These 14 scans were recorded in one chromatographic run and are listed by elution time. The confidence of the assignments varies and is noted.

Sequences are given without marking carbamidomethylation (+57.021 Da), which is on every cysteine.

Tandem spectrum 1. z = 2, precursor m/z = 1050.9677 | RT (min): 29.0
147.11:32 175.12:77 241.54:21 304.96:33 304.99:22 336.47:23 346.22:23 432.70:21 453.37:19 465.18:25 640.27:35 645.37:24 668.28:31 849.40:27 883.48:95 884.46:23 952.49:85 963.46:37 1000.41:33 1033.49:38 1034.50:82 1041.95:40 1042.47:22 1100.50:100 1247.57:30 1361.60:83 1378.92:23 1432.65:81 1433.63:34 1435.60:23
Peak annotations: 175.12 y1, 849.40 y7, 963.46 y8, 1100.50 y9, 1247.57 y10, 1361.60 y11, 1432.65 y12, 668.28 b6, 1000.41 b9, 1041.95 prec-NH3²⁺
Suggested sequence: NLGDMHANFHNSQTEQTR via the M+1 peak, probability 90%
Bonds covered: 7 of 17; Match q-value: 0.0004; Residues the ladder does not order: N1-H6, S12-T17

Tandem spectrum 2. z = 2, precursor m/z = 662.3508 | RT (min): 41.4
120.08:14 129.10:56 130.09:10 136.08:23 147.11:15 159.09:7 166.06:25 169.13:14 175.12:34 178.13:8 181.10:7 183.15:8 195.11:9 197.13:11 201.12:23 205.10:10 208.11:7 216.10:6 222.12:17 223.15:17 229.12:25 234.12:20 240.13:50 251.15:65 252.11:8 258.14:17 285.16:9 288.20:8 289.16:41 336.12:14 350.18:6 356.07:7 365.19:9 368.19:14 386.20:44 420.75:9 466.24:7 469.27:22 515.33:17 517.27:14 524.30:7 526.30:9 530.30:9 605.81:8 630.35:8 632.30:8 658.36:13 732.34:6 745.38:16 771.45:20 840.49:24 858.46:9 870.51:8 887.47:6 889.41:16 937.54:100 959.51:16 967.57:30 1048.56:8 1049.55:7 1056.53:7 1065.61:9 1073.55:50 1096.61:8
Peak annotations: 175.12 y1, 289.16 y2, 517.27 y4, 632.30 y5, 745.38 y6, 858.46 y7, 959.51 y8, 1073.55 y9, 605.81 y10²⁺, 251.15 b2, 365.19 b3, 466.24 b4, 1056.53 y9-NH3, 223.15 a2
Suggested sequence: LHNTIIDIN(+0.98)NR, probability 95%
Precursor error: -5.4 ppm; Bonds covered: 9 of 10; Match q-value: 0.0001; Residues the ladder does not order: I8-N9

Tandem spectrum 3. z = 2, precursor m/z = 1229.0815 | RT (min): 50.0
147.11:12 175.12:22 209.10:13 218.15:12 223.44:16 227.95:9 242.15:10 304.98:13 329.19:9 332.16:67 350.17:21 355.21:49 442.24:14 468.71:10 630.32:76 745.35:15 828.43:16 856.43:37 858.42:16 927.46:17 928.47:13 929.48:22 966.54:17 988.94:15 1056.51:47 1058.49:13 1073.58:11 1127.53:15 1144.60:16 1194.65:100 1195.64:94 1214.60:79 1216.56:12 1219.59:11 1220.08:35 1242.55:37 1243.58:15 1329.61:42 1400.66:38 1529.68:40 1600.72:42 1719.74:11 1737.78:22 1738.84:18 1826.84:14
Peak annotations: 147.11 y1, 218.15 y2, 355.21 y3, 442.24 y4, 630.32 y6, 745.35 y7, 858.42 y8, 929.48 y9, 1058.49 y10, 1214.60 y12, 1329.61 y13, 1400.66 y14, 1529.68 y15, 1600.72 y16, 1737.78 y17, 350.17 b3, 856.43 b7, 927.46 b8, 1056.51 b9, 1127.53 b10, 1242.55 b11, 1826.84 b17, 988.94 y19-NH3²⁺, 332.16 b3-H2O, 828.43 a7, 1219.59 prec-H2O²⁺, 1220.08 prec-NH3²⁺, 209.10 int. HA, 242.15 int. LQ
Suggested sequence: YSVLQQHAEADGVEALDSTSHAK via the M+1 peak, probability 99%
Bonds covered: 16 of 22; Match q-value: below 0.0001; Residues the ladder does not order: Y1-V3, L4-Q6, G12-V13, S18-T19

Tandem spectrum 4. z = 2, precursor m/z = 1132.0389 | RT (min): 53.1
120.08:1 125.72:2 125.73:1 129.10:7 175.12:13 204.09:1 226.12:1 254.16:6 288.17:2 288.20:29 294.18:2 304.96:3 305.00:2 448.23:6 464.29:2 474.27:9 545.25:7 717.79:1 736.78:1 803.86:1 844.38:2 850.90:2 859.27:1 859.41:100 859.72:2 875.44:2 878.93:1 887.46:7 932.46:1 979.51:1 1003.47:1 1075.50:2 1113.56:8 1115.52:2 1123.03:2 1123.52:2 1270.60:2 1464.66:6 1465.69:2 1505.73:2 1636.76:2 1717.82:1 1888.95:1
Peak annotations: 175.12 y1, 448.23 y3, 875.44 y7, 1464.66 y12, 1717.82 y14, 859.41 y14²⁺, 545.25 b5, 850.90 y14-NH3²⁺, 1123.03 prec-NH3²⁺, 254.16 int. PR
Suggested sequence: KEATDPRPYEAENAIESWR via the M+1 peak, probability 90%
Bonds covered: 5 of 18; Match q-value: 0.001; Residues the ladder does not order: K1-D5, P6-R7, P8-E12, N13-E16, S17-W18

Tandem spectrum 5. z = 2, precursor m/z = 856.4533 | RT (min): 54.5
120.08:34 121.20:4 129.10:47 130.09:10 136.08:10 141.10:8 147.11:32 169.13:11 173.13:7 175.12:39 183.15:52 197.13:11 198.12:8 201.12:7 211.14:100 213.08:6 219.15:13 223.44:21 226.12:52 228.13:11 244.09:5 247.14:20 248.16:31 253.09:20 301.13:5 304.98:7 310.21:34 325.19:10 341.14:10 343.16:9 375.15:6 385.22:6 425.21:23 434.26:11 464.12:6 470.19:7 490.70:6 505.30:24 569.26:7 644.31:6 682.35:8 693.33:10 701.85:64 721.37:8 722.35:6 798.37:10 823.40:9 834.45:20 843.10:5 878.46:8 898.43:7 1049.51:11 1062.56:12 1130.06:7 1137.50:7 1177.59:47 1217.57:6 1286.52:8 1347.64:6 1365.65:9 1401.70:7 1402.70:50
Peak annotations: 147.11 y1, 248.16 y2, 434.26 y4, 505.30 y5, 721.37 y7, 834.45 y8, 1062.56 y10, 1177.59 y11, 1402.70 y13, 701.85 y13²⁺, 211.14 b2, 310.21 b3, 878.46 b8, 129.10 y1-H2O, 130.09 y1-NH3, 693.33 y13-NH3²⁺, 183.15 a2, 169.13 int. PV-CO, 173.13 int. VT-CO, 197.13 int. PV, 198.12 int. PQ-CO, 201.12 int. VT, 226.12 int. PQ, 244.09 int. QN(+0.98), 325.19 int. VPQ, 341.14 int. PQN(+0.98), 375.15 int. TDAS, 470.19 int. PQN(+0.98)E
Suggested sequence: LPVPQN(+0.98)EVITDASVTK, probability 98%
Precursor error: -7.0 ppm; Bonds covered: 10 of 15; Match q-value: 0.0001; Residues the ladder does not order: L1-P2, P4-Q5, E7-V8, T10-D11, S13-V14

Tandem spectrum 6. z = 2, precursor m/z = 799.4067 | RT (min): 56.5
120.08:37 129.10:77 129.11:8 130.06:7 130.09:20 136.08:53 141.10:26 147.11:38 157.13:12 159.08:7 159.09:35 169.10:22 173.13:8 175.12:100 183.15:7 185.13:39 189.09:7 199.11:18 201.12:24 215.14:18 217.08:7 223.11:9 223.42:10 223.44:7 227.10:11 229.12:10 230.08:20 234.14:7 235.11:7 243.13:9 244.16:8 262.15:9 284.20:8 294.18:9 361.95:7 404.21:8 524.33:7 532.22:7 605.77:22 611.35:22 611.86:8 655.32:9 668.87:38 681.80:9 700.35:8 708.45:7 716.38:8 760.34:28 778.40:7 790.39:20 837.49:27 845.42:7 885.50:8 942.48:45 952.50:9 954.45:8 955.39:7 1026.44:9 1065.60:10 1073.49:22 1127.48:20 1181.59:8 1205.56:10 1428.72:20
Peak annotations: 175.12 y1, 524.33 y4, 708.45 y6, 837.49 y7, 952.50 y8, 1065.60 y9, 611.35 y10²⁺, 668.87 y11²⁺, 532.22 b4, 1073.49 b9, 605.77 b10²⁺, 790.39 prec-NH3²⁺, 129.11 imm. R
Suggested sequence: MEDRLDEAIHVLR via the M+1 peak, probability 99%
Bonds covered: 9 of 12; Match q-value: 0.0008; Residues the ladder does not order: M1-E2, A8-I9, V11-L12

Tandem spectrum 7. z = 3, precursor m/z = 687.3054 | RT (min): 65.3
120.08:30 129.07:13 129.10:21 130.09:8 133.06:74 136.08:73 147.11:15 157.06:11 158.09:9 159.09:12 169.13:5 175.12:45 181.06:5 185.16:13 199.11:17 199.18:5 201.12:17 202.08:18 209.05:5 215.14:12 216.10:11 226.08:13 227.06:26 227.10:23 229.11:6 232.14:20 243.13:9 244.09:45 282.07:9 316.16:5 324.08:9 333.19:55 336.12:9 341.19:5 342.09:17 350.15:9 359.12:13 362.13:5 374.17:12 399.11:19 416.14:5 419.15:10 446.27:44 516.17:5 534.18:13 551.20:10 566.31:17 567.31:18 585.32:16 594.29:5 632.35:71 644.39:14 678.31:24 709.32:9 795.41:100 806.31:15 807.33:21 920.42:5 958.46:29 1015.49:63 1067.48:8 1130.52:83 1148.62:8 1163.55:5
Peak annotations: 175.12 y1, 232.14 y2, 333.19 y3, 446.27 y4, 359.12 b4, 158.09 y1-NH3, 316.16 y3-NH3, 120.08 imm. F
Suggested sequence: EGDGATFECTVSETEITGR via the M+1 peak, probability 75%

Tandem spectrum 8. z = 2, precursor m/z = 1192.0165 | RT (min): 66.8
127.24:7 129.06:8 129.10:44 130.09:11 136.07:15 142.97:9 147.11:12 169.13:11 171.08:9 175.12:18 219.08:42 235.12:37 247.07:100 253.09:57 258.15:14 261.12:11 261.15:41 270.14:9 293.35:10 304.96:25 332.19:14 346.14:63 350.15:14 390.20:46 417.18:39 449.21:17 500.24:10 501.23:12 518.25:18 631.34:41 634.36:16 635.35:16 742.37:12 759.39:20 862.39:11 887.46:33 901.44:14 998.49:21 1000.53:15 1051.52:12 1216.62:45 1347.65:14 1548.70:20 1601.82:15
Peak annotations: 147.11 y1, 390.20 y3, 518.25 y4, 631.34 y5, 759.39 y6, 887.46 y7, 1000.53 y8, 1216.62 y10, 1347.65 y11, 1548.70 y13, 247.07 b2, 346.14 b3, 417.18 b4, 129.10 y1-H2O, 130.09 y1-NH3, 258.15 y2-H2O, 500.24 y4-H2O, 501.23 y4-NH3, 742.37 y6-NH3, 219.08 a2
Suggested sequence: DMVAQCESNMSELQQLQNEK via the M+1 peak, probability 99%
Bonds covered: 13 of 19; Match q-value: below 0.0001; Residues the ladder does not order: D1-M2, Q5-E7, S8-N9, S11-E12, N18-E19

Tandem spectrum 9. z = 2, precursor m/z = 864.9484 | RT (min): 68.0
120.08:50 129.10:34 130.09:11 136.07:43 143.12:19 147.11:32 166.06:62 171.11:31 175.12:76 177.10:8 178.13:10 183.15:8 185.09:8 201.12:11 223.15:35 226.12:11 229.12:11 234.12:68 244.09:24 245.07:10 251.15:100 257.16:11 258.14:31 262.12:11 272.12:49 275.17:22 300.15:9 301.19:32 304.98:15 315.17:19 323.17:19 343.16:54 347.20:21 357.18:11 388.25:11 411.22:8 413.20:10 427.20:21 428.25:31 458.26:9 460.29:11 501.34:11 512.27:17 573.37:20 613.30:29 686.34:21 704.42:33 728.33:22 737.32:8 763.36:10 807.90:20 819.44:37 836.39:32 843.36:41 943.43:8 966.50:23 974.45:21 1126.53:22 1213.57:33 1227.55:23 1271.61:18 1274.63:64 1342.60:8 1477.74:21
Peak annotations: 147.11 y1, 275.17 y2, 388.25 y3, 501.34 y4, 1477.74 y14, 807.90 y15²⁺, 251.15 b2, 737.32 b8, 836.39 b9, 1227.55 b12, 129.10 y1-H2O, 130.09 y1-NH3, 257.16 y2-H2O, 258.14 y2-NH3, 223.15 a2, 244.09 int. DGA, 300.15 int. AEV, 357.18 int. GAEV, 136.07 imm. Y
Suggested sequence: IHGGDGAEVYIDLLQK via the M+1 peak, probability 99%
Bonds covered: 8 of 15; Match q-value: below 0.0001; Residues the ladder does not order: G3-E8, Y10-D12

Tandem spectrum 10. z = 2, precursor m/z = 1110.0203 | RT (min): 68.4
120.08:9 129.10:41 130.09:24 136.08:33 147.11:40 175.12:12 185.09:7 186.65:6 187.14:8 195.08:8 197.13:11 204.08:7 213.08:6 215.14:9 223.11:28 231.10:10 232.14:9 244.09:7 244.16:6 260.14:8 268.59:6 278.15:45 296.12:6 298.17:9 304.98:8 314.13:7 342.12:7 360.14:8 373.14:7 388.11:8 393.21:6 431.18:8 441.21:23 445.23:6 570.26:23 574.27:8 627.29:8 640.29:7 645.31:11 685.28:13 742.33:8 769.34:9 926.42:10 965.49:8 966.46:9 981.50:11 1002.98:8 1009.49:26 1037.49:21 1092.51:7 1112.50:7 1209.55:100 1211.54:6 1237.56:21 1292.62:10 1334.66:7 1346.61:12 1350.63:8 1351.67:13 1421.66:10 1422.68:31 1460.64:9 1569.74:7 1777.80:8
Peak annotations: 147.11 y1, 278.15 y2, 441.21 y3, 570.26 y4, 685.28 y5, 926.42 y7, 1112.50 y8, 1209.55 y9, 1346.61 y10, 215.14 b2, 574.27 b5, 645.31 b6, 1009.49 b9, 1292.62 b11, 129.10 y1-H2O, 130.09 y1-NH3, 260.14 y2-H2O, 197.13 b2-H2O, 298.17 b3-H2O, 627.29 b6-H2O, 187.14 a2, 981.50 a9, 213.08 int. TE-H2O, 231.10 int. TE, 244.09 int. QD, 360.14 int. TEE, 373.14 int. QDE, 136.08 imm. Y
Suggested sequence: LTTEEALNHPWLQDEYMK via the M+1 peak, probability 99%
Bonds covered: 12 of 17; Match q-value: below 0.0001; Residues the ladder does not order: L1-T2, T3-E5, L7-N8, L12-Q13

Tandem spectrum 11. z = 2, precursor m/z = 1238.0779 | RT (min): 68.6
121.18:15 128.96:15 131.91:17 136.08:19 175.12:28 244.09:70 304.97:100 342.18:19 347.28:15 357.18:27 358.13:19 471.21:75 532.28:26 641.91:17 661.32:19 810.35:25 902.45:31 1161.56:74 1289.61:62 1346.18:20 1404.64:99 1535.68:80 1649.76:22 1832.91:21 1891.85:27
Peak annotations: 175.12 y1, 532.28 y4, 661.32 y5, 1161.56 y9, 1289.61 y10, 1404.64 y11, 1535.68 y12, 1891.85 y15, 342.18 b3, 471.21 b4, 810.35 b7-NH3, 244.09 int. NE
Suggested sequence: INNEIDQLMN(+0.98)QMQQIETQQR, probability 99%
Precursor error: -4.7 ppm; Bonds covered: 10 of 19; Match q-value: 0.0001; Residues the ladder does not order: I1-N3, D6-L8, M12-I15, T17-Q19

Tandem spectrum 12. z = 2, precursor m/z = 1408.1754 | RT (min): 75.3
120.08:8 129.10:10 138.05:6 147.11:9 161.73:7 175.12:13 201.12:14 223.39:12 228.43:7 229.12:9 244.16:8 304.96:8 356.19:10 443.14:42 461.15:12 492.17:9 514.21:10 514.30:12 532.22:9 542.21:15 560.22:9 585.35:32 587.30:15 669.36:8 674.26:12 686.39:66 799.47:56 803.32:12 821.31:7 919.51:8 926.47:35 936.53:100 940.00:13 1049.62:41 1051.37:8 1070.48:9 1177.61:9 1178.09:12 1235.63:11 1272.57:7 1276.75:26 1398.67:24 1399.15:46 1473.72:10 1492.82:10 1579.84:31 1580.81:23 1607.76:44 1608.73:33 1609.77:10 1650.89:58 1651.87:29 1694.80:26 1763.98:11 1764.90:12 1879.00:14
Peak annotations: 147.11 y1, 244.16 y2, 514.30 y4, 585.35 y5, 686.39 y6, 799.47 y7, 936.53 y8, 1049.62 y9, 1276.75 y11, 1492.82 y13, 1579.84 y14, 1650.89 y15, 1763.98 y16, 1879.00 y17, 940.00 y17²⁺, 1177.61 y21²⁺, 461.15 b4, 560.22 b5, 674.26 b6, 1051.37 b9, 129.10 y1-H2O, 669.36 y6-NH3, 919.51 y8-NH3, 443.14 b4-H2O, 542.21 b5-H2O, 803.32 b7-H2O, 532.22 a5, 1398.67 prec-H2O²⁺, 1399.15 prec-NH3²⁺, 201.12 int. DI-CO, 229.12 int. DI, 492.17 int. NFDD, 120.08 imm. F
Suggested sequence: ETDDVNFDDIASSENLLHLTANRPK via the M+1 peak, probability 99%
Bonds covered: 17 of 24; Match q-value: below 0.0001; Residues the ladder does not order: E1-D4, F7-D8, S13-E14, N15-L16, N22-R23

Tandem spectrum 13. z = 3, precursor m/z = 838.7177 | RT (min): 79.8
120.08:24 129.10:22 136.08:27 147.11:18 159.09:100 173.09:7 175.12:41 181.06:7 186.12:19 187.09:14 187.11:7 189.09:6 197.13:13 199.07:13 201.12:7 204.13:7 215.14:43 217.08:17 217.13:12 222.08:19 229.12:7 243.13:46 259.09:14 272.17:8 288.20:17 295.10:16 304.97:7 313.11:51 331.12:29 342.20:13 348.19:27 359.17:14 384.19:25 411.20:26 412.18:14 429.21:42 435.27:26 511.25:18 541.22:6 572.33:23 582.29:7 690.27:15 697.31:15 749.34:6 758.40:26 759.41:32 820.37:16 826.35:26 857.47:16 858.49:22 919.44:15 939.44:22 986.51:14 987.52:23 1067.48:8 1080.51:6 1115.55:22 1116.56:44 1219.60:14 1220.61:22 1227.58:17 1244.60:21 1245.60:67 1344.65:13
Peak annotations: 147.11 y1, 204.13 y2, 348.19 y4, 511.25 y5, 582.29 y6, 697.31 y7, 826.35 y8, 939.44 y9, 243.13 b2, 429.21 b3, 129.10 y1-H2O, 186.12 y2-H2O, 187.11 y2-NH3, 411.20 b3-H2O, 215.14 a2, 313.11 int. NSE-H2O, 331.12 int. NSE, 359.17 int. PFN, 690.27 int. PFNSED, 120.08 imm. F, 136.08 imm. Y, 159.09 imm. W
Suggested sequence: ELWIPFNSEDSQQLEDAYGSGK via the M+1 peak, probability 98%
Bonds covered: 10 of 21; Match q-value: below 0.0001; Residues the ladder does not order: E1-L2, I4-Q13, G19-S20

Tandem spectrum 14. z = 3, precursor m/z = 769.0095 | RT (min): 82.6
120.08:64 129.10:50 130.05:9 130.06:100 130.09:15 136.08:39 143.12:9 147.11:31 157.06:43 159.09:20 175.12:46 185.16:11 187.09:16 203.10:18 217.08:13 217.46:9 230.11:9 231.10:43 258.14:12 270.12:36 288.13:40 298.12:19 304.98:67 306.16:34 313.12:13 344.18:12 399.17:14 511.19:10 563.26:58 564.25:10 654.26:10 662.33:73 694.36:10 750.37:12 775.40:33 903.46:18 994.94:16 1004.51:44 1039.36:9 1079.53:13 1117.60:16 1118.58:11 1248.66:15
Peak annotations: 175.12 y1, 306.16 y2, 563.26 y4, 662.33 y5, 775.40 y6, 903.46 y7, 1004.51 y8, 1117.60 y9, 1248.66 y10, 994.94 y16²⁺, 298.12 b2-H2O, 399.17 b3-H2O, 288.13 a2, 159.09 imm. W
Suggested sequence: EWTEEEDHMLTQLVQEMR via the M+1 peak, probability 99%
Bonds covered: 10 of 17; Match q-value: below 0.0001; Residues the ladder does not order: E1-W2, T3-H8, Q15-E16

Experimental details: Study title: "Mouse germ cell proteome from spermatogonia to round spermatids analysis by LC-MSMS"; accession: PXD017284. Taxon: Mus musculus. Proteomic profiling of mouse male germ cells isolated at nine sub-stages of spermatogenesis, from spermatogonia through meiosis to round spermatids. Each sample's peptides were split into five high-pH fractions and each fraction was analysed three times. Sample conditions: material: male germ cells; fraction: fraction 1. Proteins were digested with trypsin. Setup: Q Exactive HF, HCD.